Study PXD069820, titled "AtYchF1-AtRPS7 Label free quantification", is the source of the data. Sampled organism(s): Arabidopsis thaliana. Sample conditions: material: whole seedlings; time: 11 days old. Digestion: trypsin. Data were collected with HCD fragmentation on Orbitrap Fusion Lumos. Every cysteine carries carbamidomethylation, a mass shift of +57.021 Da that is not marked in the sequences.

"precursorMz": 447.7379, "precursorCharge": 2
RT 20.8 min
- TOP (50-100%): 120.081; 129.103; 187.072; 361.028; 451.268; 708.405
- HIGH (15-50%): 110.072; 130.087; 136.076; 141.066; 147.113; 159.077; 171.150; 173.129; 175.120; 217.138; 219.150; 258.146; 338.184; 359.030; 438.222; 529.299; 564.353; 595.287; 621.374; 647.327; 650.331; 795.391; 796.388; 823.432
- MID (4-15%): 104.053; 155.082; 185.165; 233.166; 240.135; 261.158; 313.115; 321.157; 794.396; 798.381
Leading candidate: ADSGLIYR
Conf.: 99%
Modified residues: none; Elemental formula: C39H63N11O13; Theoretical neutral mass: 893.4607 Da; Matched intensity: 44%; Order not fixed by the main ion series: none
Fragment matches: 136.076 is immonium Y, 159.077 is a2, 175.120 is y1, 187.072 is b2, 240.135 is internal-SGL-18, 258.146 is internal-SGL, 313.115 is b4-18, 321.157 is y2-17, 338.184 is y2, 451.268 is y3, 564.353 is y4, 621.374 is y5, 708.405 is y6, 823.432 is y7